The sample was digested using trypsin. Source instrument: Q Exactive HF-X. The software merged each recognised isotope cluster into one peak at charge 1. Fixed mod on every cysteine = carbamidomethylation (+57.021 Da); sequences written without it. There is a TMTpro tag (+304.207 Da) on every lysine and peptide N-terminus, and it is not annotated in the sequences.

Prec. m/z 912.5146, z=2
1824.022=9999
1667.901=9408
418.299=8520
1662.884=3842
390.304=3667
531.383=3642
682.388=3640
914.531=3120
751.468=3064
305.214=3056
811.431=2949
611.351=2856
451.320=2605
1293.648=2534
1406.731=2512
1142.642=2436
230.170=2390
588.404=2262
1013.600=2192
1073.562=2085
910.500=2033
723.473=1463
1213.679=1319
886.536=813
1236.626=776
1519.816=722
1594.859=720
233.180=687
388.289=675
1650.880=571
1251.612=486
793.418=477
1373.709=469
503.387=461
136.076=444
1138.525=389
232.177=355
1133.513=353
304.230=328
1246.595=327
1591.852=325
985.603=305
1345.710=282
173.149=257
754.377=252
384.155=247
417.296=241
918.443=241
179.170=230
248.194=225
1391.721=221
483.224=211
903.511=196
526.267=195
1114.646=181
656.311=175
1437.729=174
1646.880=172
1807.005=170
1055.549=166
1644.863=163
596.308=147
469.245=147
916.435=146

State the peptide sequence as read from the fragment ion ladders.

Precursor at m/z 912.5146 and 2+, hence neutral mass 1823.015 Da.

y ions: C-terminus first, starting mass water plus a proton (19.018):
y1 451.320: +432.302 = K(+304.21)
y2 611.351: +160.031 = C(+57.02)
y3 682.388: +71.037 = A
y4 811.431: +129.043 = E
y5 910.500: +99.069 = V
y6 1073.562: +163.062 = Y
y7 1236.626: +163.064 = Y
y8 1293.648: +57.022 = G
y9 1406.731: +113.083 = L/I
Last y ion to whole peptide (MH+): 417.29 = L/I with the terminal +304.21

b series, N-terminal residue first, counted from a proton (1.007):
b1 418.299: +417.292 = L/I with the terminal +304.21
b2 531.383: +113.084 = L/I
b3 588.404: +57.021 = G
b4 751.468: +163.064 = Y
b5 914.531: +163.063 = Y
b6 1013.600: +99.069 = V
b7 1142.642: +129.042 = E
b8 1213.679: +71.037 = A
b9 1373.709: +160.030 = C(+57.02)
Delta mass, final b ion to full peptide (MH+ minus water): 432.30 = K(+304.21)

The peptide IIGYYVEACK is the match, with a theoretical mass of 1823.015 Da. Caveat: nothing in these steps tells L from I.

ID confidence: 99%
Fragment assignments: y1+ (451.320), y2+ (611.351), y3+ (682.388), y4+ (811.431), y5+ (910.500), y6+ (1073.562), y7+ (1236.626), y8+ (1293.648), y9+ (1406.731), b1+ (418.299), b2+ (531.383), b3+ (588.404), b4+ (751.468), b5+ (914.531), b6+ (1013.600), b7+ (1142.642), b8+ (1213.679), b9+ (1373.709), y4-H2O+ (793.418), y6-H2O+ (1055.549), a1+ (390.304), a2+ (503.387), a4+ (723.473), a5+ (886.536), a6+ (985.603), a7+ (1114.646), a9+ (1345.710), precursor-H2O++ (903.511), precursor+ (1824.022), internal-GYY (384.155), internal-GYYV (483.224), Y immonium (136.076), tag ion (305.214)